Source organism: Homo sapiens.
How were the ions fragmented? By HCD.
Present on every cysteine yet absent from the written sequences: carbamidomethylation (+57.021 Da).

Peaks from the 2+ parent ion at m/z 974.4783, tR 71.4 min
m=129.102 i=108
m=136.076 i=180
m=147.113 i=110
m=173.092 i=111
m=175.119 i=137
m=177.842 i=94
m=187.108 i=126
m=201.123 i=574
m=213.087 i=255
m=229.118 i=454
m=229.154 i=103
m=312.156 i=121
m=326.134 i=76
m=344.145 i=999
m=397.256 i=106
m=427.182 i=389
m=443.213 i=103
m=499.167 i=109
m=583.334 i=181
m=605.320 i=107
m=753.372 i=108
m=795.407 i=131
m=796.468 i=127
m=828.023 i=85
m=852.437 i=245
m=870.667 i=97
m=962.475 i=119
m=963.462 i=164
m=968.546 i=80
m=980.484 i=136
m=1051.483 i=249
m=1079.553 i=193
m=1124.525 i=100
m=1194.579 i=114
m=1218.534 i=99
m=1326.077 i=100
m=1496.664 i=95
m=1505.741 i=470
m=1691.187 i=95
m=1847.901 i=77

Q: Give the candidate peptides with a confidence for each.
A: DIDVPDVN[+0.9840]VQGPDWHLK
Est. probability: 0.99
Runners-up: none close

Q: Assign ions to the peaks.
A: 129.102 is y1-H2O; 147.113 is y1; 201.123 is a2; 213.087 is internal-PD; 229.118 is b2; 312.156 is internal-DVP; 326.134 is b3-H2O; 344.145 is b3; 397.256 is y3; 427.182 is internal-DVPD; 443.213 is b4; 583.334 is y4; 753.372 is y13 2+; 795.407 is y6; 852.437 is y7; 962.475 is y8-H2O; 963.462 is y8-NH3; 980.484 is y8; 1079.553 is y9; 1194.579 is y10; 1505.741 is y13

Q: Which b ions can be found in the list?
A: b2, b3 and b4.

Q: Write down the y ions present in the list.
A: y1, y3, y4, y6, y7, y8, y9, y10 and y13.